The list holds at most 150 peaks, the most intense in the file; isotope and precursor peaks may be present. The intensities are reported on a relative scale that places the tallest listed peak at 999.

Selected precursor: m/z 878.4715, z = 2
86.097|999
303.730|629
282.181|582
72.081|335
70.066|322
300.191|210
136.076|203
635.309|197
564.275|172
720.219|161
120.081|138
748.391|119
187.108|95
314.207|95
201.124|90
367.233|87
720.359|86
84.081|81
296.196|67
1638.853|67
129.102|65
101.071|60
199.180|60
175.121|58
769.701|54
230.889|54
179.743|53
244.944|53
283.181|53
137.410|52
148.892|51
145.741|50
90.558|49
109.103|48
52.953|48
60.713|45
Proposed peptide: VSLLADYFVIASAGSSR [0.90]
Modified residues: none | Mass error: +4.6 ppm | Protein match: Ribosomal silencing factor RsfS (rsfS, A0A3F3HBU2) | Residues: 33-49
Labelled peaks: 86.10 [imm(L/I)], 282.18 [b(3)-18], 72.08 [imm(V)], 300.19 [b(3)], 136.08 [imm(Y)], 635.31 [y(7)], 564.28 [y(6)], 120.08 [imm(F)], 748.39 [y(8)], 187.11 [b(2)], 314.21 [int SLL], 201.12 [int SL], 720.36 [y(14)-17(2+)], 296.20 [int SLL-18], 1638.85 [y(16)-18], 175.12 [y(1)]

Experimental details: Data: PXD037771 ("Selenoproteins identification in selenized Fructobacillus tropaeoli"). Organism(s): Fructobacillus tropaeoli. Conditions of this sample: strain: CRL 2034; material: cell-free extract; medium: MRSf; time: 24 h growth; extract: size-exclusion chromatography selenium peak fraction, trypsin digest. The digest was prepared with trypsin. Fragmentation: HCD; instrument: Q Exactive HF.